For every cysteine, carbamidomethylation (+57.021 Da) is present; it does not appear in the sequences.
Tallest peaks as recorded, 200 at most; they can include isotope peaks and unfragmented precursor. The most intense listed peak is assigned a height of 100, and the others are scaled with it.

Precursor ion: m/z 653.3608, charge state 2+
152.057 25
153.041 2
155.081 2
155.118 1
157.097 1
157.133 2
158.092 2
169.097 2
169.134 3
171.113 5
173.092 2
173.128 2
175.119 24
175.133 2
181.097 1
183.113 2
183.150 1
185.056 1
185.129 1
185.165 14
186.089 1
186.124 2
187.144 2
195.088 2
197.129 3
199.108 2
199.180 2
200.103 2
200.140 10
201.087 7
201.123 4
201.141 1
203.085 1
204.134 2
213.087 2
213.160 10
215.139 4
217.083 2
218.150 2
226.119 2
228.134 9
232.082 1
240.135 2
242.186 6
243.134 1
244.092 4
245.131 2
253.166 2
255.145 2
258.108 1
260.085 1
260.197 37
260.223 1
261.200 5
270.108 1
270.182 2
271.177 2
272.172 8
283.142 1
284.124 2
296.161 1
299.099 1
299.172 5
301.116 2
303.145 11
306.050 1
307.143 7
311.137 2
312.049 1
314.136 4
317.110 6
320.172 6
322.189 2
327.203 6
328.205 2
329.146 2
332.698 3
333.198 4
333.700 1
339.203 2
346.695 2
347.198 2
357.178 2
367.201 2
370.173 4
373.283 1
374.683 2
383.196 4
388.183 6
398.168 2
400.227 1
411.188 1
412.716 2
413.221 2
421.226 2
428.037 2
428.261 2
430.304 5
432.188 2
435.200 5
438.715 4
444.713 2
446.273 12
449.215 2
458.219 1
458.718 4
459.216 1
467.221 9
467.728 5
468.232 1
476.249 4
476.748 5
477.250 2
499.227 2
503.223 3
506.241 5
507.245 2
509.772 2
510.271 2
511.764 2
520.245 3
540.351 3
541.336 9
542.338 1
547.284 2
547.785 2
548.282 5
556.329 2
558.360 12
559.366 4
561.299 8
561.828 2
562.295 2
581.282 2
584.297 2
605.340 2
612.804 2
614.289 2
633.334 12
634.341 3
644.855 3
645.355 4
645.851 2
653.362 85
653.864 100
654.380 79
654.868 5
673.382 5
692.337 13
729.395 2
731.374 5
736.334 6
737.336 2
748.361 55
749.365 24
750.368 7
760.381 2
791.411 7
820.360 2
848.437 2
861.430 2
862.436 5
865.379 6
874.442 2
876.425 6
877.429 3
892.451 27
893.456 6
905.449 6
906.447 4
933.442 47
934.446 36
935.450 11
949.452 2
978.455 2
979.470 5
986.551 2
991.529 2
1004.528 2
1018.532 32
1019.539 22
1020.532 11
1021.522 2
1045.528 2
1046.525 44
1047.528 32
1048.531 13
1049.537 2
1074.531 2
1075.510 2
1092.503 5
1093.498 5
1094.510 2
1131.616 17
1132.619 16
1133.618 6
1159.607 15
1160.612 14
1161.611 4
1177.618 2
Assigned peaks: y2 +LK 260.197, y3 +L 373.283, y4 +G 430.304, y5 +Q 558.360, y6 +D 673.382, y9 +EAI 986.551, b2 +YR 320.172, b3 +E 449.215, b4 +A 520.245, b5 +I 633.334, b6 +D 748.361, b6^2+ 374.683, b7 +Q 876.425, b7^2+ 438.715, b8 +G 933.442, b8^2+ 467.221, b9 +L 1046.525, b10 +L 1159.607, y2-H2O 242.186, y5-NH3 541.336, b2-NH3 303.145, b3-NH3 432.188, b4-NH3 503.223, b8-H2O^2+ 458.219, a5 605.340, a8 905.449, a9 1018.532, a10 1131.616, precursor-NH3^2+ 644.855, precursor^2+ 653.362, int. AI-CO 157.133, int. QG-CO 158.092, int. GL 171.113, int. EA-CO 173.092, int. AI 185.129, int. QG 186.089, int. EA 201.087, int. DQ 244.092, int. QGL 299.172, int. DQG 301.116, int. IDQ 357.178, y2 iso1 261.200, b8^2+ iso1 467.728, b8^2+ iso2 468.232, y5-NH3 iso1 542.338, y5 iso1 559.366, b5 iso1 634.341, precursor^2+ iso1 653.864, b6 iso1 749.365, b6 iso2 750.368, b7 iso1 877.429, a8 iso1 906.447, b8 iso1 934.446, b8 iso2 935.450, a9 iso1 1019.539, b9 iso1 1047.528, b9 iso2 1048.531, b9 iso3 1049.537, a10 iso1 1132.619, a10 iso2 1133.618, b10 iso1 1160.612, b10 iso2 1161.611
ID: YREAIDQGLLK (99%)
Formula: C58H96N16O18 | Calculated mass: 1304.7089 Da | Error: -1.4 ppm | Protein: Glutamate synthase [NADPH] large chain (gltB, Q5LLZ6) | Protein positions: 725-735 | Observed mass: 1304.707 Da
Probably mixed in: VLNLETEAGACK (2+), giving b2 213.160, y2 307.143, b3 327.203, y4 435.200, y5 506.241, y7 736.334, y9 978.455, y10 1092.503

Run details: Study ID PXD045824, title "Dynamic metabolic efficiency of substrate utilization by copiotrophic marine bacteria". Organisms in this study: Alteromonas macleodii and Ruegeria pomeroyi DSS-3. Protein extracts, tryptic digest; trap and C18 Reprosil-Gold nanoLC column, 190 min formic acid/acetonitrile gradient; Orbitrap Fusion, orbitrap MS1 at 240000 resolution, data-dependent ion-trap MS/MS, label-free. Sample details: strain: DSS-3; material: cells; medium: glucose + acetate. Digest: trypsin. The instrument was Orbitrap Fusion.